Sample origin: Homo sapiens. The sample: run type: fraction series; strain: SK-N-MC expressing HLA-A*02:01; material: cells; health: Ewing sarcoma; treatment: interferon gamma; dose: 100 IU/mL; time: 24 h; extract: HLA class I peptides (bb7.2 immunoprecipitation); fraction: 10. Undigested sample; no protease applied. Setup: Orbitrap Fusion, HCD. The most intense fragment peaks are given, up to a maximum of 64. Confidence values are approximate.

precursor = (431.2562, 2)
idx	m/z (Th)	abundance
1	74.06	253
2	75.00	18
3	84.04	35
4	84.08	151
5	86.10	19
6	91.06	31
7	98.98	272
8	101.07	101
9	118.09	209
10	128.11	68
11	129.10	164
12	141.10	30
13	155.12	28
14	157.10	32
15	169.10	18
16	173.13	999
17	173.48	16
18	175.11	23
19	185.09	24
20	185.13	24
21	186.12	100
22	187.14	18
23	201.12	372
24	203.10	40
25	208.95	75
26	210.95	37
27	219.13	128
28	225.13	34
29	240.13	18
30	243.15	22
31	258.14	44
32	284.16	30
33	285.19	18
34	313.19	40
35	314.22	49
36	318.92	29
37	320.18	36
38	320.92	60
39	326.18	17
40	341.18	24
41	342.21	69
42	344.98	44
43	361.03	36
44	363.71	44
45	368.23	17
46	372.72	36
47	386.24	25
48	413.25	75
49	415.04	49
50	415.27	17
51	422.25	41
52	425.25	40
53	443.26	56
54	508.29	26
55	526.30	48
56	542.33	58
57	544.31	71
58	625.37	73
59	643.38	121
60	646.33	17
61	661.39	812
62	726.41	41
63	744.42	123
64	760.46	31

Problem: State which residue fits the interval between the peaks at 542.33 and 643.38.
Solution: The peaks are 101.05 apart, matching threonine (T) with residue mass 101.05.

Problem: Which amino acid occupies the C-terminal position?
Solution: Valine, i.e. V.

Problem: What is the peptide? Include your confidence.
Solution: TVGKGVTTV (very high, 99%)

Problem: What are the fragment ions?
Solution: y1 (118.09), y2 (219.13), y3 (320.18), y7 (661.39), y8 (760.46), b2 (201.12), b3 (258.14), b4 (386.24), b5 (443.26), b6 (542.33), b7 (643.38), b8 (744.42), b8 2+ (372.72), b3-H2O (240.13), b4-H2O (368.23), b5-H2O (425.25), b7-H2O (625.37), b7-H2O 2+ (313.19), b8-H2O (726.41), b8-H2O 2+ (363.71), a1 (74.06), a2 (173.13), a5 (415.27), p-H2O 2+ (422.25), VG-CO internal (129.10), VG internal (157.10), TT-CO internal (175.11), TT-H2O internal (185.09), GK internal (186.12), TT internal (203.10), GKG internal (243.15), VGK internal (285.19), VGKG internal (342.21), Imm-K-NH3 (84.08)

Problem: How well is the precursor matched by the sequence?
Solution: Theory gives m/z 431.2556; the error is then +1.3 ppm.

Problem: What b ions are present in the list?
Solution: b2, b3, b4, b5, b6, b7 and b8.